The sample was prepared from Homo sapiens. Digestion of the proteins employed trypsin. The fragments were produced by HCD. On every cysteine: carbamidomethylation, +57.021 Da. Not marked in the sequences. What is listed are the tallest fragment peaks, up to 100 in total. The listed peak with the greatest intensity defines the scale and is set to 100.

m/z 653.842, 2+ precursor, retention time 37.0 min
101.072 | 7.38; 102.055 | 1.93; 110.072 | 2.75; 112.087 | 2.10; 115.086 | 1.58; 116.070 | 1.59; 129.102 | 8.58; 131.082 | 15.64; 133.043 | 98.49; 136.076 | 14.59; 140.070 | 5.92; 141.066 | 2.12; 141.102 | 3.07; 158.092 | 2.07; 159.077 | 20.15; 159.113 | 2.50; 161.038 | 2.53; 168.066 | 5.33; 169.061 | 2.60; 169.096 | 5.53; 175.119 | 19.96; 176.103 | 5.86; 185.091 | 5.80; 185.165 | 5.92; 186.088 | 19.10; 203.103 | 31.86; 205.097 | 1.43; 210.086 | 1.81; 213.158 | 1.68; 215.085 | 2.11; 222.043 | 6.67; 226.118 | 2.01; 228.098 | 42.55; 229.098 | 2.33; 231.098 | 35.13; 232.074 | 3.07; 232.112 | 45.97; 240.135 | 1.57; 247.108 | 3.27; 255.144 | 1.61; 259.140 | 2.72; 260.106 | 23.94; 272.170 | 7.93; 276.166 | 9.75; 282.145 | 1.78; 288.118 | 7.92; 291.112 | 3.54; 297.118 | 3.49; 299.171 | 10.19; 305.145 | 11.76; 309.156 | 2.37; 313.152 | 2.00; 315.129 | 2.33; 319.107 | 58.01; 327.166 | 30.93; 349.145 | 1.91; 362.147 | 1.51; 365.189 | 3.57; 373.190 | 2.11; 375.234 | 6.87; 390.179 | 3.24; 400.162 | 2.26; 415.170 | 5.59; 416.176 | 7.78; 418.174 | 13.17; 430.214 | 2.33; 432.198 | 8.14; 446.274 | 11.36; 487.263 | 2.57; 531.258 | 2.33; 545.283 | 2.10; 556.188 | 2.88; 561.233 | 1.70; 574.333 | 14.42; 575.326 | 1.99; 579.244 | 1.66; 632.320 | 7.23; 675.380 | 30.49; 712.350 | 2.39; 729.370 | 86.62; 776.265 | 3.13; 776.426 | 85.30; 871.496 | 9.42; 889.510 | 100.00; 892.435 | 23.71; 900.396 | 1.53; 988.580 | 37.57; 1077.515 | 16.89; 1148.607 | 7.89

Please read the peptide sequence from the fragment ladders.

Precursor: m/z 653.842; charge: 2+; neutral mass: 1305.669 Da.

y ions: C-terminus first, starting mass water plus a proton (19.018):
y1 175.119: +156.101 = R
y2 276.166: +101.047 = T
y3 375.234: +99.068 = V
y4 446.274: +71.040 = A
y5 574.333: +128.059 = Q
y6 675.380: +101.047 = T
y7 776.426: +101.046 = T
y8 889.510: +113.084 = L/I
y9 988.580: +99.070 = V
y10 1148.607: +160.027 = C(+57.02)
Step from the last y ion to MH+: 158.07 = a gap that may be A + S, or G + T (this step gives no order)

Here is the b series, read from the N-terminus and starting from a proton (1.007):
b2 159.077: +158.070 = a gap that may be A + S, or G + T (this step gives no order)
b3 319.107: +160.030 = C(+57.02)
b4 418.174: +99.067 = V
b5 531.258: +113.084 = L/I

That gives [158.070 Da]CVLTTQAVTR; these steps do not settle the rest. L = Leu or Ile.

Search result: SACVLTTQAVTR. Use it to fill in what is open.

158.070 = SA (calculated 158.069)
Total: 1305.671 Da calculated, 1305.669 Da from the precursor.

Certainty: 99%
Interpreted peaks:
  101.072 Q immonium
  112.087 R-NH3 immonium
  131.082 a2
  133.043 C(cam) immonium
  141.066 b2-H2O
  158.092 y1-NH3
  159.077 b2
  175.119 y1
  185.091 int(TT-H2O)
  185.165 int(VL-CO)
  203.103 int(TT)
  213.158 int(VL)
  232.074 int(AC)
  232.112 int(CV-CO)
  259.140 y2-NH3
  260.106 int(CV)
  276.166 y2
  291.112 a3
  299.171 int(QAV)
  319.107 b3
  373.190 int(CVL)
  375.234 y3
  390.179 a4
  400.162 b4-H2O
  418.174 b4
  446.274 y4
  531.258 b5
  574.333 y5
  675.380 y6
  776.426 y7
  871.496 y8-H2O
  889.510 y8
  988.580 y9
  1148.607 y10
Likely interfering peptide: TEGQYPSICPR (2+), giving b2 231.098, y2 272.170, b3 288.118, b4 416.176, y4 545.283, b5 579.244, y5 632.320, y6 729.370, y7 892.435, y9 1077.515